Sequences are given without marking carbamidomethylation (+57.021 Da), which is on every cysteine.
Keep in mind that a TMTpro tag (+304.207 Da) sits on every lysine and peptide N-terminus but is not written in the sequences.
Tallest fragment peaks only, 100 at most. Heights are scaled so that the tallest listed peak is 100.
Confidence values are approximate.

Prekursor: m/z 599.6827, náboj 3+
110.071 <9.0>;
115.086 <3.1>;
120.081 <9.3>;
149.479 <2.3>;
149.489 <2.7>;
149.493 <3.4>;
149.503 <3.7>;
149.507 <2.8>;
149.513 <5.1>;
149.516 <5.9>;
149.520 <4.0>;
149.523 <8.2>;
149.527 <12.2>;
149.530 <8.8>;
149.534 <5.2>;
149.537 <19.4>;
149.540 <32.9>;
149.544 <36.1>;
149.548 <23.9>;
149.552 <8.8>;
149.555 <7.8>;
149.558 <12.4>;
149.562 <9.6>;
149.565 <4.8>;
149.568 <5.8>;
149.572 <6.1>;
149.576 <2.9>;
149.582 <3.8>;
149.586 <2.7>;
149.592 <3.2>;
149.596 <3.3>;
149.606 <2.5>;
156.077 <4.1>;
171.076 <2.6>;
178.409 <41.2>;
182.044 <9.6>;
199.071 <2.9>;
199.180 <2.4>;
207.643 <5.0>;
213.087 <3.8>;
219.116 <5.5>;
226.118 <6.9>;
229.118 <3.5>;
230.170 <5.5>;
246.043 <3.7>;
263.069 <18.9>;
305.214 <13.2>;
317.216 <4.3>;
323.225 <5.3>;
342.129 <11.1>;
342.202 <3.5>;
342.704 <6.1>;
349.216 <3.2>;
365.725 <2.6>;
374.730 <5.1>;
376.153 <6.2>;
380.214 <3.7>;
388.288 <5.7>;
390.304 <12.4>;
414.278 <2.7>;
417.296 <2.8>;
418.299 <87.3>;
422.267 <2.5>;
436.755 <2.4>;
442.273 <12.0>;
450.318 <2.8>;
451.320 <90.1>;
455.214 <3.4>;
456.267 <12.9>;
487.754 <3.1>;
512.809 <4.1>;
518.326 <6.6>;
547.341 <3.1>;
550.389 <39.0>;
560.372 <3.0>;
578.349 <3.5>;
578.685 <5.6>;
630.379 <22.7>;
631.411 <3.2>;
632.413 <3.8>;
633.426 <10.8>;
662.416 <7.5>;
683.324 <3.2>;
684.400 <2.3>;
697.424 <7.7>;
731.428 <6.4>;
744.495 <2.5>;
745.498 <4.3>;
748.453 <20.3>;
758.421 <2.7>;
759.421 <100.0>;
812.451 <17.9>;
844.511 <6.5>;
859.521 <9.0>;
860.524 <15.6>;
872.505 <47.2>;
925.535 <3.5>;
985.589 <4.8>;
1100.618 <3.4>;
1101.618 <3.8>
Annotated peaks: internal PD = 213.087, internal ID = 229.118, internal DM[Oxidation] = 263.069, intact tag = 305.214, y3-CH4SO++ = 317.216, internal PDE = 342.129, internal IID = 342.202, y3++ = 349.216, internal IDM[Oxidation] = 376.153, a1+ = 390.304, b1+ = 418.299, y1+ = 451.320, internal PDEI = 455.214, y2+ = 550.389, precursor-CH4SO+++ = 578.349, precursor-CH4SO+++ isotope = 578.685, b3+ = 630.379, y3-CH4SO+ = 633.426, internal PDEIID = 683.324, y3+ = 697.424, a4+ = 731.428, y4-CH4SO+ = 748.453, b4+ = 759.421, y4+ = 812.451, a5+ = 844.511, b5+ = 872.505, y5+ = 925.535, b6+ = 985.589, b7+ = 1100.618, b7+ isotope = 1101.618
Rank 1: IPDEIIDM[Oxidation]VK
Match probability: 0.99
Chemical formula: C68[13C]14H139N13[15N]4O24S; Bonds covered: 8 of 9; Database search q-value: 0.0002; Protein match: U6 snRNA-associated Sm-like protein LSm4 (LSM4, Q9Y4Z0); Species: Homo sapiens

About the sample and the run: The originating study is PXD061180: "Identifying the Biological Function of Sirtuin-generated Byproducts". Biological source: Homo sapiens. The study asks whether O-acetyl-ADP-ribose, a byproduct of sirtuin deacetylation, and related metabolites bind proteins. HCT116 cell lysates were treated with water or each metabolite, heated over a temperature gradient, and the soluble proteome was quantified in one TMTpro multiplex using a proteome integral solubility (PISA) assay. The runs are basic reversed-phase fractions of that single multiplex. Conditions of this sample: strain: HCT116; material: cell lysate; extract: soluble fraction after 48-58 °C heat gradient; multiplexed treatments: water control, O-acetyl-ADP-ribose, ADP-ribose, nicotinamide, NAD, AMP (1 mM each). The digesting enzyme was trypsin. Recorded with HCD fragmentation (instrument: Orbitrap Fusion Lumos).